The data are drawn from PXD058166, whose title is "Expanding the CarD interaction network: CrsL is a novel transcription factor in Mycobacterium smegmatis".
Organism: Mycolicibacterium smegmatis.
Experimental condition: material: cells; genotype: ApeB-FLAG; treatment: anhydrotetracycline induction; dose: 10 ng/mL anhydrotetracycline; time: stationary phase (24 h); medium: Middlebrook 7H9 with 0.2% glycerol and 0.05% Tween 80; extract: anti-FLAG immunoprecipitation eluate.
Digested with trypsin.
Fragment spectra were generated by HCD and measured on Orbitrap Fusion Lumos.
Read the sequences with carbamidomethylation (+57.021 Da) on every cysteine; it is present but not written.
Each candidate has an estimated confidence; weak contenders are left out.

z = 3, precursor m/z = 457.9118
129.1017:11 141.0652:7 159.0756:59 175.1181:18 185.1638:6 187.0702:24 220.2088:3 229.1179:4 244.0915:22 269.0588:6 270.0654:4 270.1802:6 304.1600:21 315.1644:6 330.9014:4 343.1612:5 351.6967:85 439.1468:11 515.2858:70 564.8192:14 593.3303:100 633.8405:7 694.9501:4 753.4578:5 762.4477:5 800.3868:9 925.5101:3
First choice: DAGVLVDLREER
Posterior probability: 99%
Mods: none; Elemental formula: C57H98N18O21; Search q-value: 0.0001
Fragment assignments:
- a2, 159.0756
- y1, 175.1181
- b2, 187.0702
- int. DL, 229.1179
- b3, 244.0915
- int. GVL, 270.1802
- y2, 304.1600
- a4, 315.1644
- b4, 343.1612
- y5^2+, 351.6967
- y8^2+, 515.2858
- y9^2+, 564.8192
- y10^2+, 593.3303
- y6-NH3, 800.3868